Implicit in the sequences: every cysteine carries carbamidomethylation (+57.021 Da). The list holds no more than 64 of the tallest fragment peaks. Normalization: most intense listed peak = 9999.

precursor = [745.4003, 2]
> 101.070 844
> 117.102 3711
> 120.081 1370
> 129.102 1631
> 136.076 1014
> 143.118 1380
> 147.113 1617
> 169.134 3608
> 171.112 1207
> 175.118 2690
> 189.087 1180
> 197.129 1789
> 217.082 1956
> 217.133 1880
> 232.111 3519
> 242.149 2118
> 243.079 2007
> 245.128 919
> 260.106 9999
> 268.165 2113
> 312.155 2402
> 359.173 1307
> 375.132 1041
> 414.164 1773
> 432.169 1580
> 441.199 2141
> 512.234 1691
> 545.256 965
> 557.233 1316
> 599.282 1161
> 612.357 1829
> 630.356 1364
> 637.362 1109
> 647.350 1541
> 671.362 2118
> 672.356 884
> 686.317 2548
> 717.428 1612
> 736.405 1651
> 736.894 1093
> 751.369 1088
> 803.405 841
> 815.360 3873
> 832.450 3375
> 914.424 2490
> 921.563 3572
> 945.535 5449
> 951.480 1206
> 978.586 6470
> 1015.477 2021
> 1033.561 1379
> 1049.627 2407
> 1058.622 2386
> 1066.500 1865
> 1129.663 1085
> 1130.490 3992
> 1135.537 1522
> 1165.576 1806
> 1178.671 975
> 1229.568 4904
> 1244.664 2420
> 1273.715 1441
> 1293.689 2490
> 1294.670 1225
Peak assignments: 147.11 (y1 +K), 717.43 (y6), 832.45 (y7 +D), 945.54 (y8 +L), 1058.62 (y9 +I), 1129.66 (y10 +A), 1273.72 (y12 +GS), 637.36 (y12^2+), 217.08 (b2 +SE), 432.17 (b5 +GSA), 545.26 (b6 +I), 129.10 (y1-H2O), 414.16 (b5-H2O), 189.09 (a2), 736.89 (prec-NH3^2+)
Interpretation: SEGSAILDAIRTEK [0.99]
Modifications: none
Calculated mass: 1488.7784 Da
Mass error: +5.1 ppm
Matched intensity: 20%
Bonds covered: 7 of 13
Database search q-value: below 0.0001
Precursor neutral mass: 1488.786 Da
Another precursor seems to contribute: VCVDTVESGFM(+15.99)TK (2+), giving 260.11 (b2), 359.17 (b3), 599.28 (y5), 686.32 (y6), 815.36 (y7), 914.42 (y8), 1015.48 (y9), 1229.57 (y11)

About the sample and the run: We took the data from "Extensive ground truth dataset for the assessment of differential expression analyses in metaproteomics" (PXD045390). The sample was digested using trypsin. Which instrument and fragmentation? Orbitrap Exploris 480 and HCD.